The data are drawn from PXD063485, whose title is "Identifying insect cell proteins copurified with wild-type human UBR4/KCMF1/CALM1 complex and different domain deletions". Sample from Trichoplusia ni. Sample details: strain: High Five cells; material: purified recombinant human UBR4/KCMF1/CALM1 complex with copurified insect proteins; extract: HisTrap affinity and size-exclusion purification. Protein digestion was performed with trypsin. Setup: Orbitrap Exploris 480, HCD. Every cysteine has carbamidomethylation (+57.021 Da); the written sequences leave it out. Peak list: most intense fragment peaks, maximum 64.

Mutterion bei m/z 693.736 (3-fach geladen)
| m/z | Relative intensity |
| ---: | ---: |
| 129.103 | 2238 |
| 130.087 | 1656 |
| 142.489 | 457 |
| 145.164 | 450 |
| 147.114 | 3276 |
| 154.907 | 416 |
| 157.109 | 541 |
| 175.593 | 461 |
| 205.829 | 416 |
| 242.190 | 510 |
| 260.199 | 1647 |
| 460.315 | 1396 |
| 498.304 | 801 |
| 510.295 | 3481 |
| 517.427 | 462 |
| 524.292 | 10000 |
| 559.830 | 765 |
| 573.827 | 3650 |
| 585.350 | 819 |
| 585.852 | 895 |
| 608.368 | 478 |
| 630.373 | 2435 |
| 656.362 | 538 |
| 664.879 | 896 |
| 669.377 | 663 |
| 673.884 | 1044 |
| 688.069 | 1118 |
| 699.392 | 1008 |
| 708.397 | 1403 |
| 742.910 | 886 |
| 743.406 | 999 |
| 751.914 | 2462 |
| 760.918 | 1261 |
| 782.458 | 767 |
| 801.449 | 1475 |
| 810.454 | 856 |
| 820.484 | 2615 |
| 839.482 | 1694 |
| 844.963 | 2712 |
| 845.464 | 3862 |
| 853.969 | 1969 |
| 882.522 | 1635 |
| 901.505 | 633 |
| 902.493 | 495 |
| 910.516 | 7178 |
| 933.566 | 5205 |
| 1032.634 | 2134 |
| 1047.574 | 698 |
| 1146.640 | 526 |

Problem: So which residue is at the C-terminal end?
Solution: Residue: lysine (K).

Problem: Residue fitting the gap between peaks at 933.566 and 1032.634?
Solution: The peaks are 99.068 apart, matching valine (V) with residue mass 99.068.

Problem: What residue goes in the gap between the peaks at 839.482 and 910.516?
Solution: For a gap of 71.034, the match is alanine (A), with residue mass 71.037.

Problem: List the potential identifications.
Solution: RLIDNGLGAHVLSSSVSLLK
Confidence: 99%

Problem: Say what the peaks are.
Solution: 129.103: y1-H2O, 130.087: y1-NH3, 147.114: y1, 242.190: y2-H2O, 260.199: y2, 460.315: y4, 498.304: b4, 524.292: b10++, 573.827: b11++, 585.350: y11++, 585.852: y11++ isotope, 630.373: b12++, 664.879: b13-H2O++, 669.377: b6, 673.884: b13++, 688.069: prec-NH3+++, 708.397: b14-H2O++, 751.914: b15-H2O++, 760.918: b15++, 782.458: b7, 801.449: b16-H2O++, 810.454: b16++, 820.484: y8, 839.482: b8, 844.963: b17-H2O++, 845.464: b17-NH3++, 853.969: b17++, 882.522: a9, 901.505: b18-H2O++, 910.516: b9, 933.566: y9, 1032.634: y10, 1047.574: b10, 1146.640: b11

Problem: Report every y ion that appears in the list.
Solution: y1, y2, y4, y8, y9, y10 and y11.

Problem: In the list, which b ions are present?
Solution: b4, b6, b7, b8, b9, b10, b11, b12, b13, b15, b16 and b17.

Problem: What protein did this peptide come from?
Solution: SWI/SNF-related matrix-associated actin-dependent regulator of chromatin subfamily B member 1-A isoform X1 (LOC113503098, A0A7E5WKR5), residues 58 to 77.

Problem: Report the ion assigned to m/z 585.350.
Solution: The ion y11++ accounts for m/z 585.350: the last 11 residues (HVLSSSVSLLK), charge 2+.